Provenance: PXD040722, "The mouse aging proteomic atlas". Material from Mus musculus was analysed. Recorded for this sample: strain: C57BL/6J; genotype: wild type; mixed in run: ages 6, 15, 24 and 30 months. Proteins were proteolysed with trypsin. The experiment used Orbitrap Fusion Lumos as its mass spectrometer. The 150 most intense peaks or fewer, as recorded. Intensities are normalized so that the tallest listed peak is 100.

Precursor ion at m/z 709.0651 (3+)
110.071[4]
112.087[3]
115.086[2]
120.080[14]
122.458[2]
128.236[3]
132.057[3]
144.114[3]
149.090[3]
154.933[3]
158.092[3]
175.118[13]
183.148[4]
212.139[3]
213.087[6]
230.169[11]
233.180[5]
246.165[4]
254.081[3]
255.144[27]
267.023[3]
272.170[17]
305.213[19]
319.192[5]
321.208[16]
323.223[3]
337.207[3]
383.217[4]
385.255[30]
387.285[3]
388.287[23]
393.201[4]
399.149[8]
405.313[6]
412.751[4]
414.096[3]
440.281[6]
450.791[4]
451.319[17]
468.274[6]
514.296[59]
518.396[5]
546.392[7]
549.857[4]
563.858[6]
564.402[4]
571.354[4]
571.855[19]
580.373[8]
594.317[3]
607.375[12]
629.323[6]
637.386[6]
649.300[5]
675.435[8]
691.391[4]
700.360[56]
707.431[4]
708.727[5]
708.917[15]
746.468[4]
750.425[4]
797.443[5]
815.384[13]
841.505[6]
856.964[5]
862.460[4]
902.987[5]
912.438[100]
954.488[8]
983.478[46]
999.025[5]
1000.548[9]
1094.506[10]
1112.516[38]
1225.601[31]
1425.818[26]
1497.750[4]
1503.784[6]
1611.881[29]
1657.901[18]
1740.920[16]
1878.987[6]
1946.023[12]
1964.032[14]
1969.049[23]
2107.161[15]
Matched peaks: nothing assigned
Best match: no confident match
Neutral mass: 2124.173 Da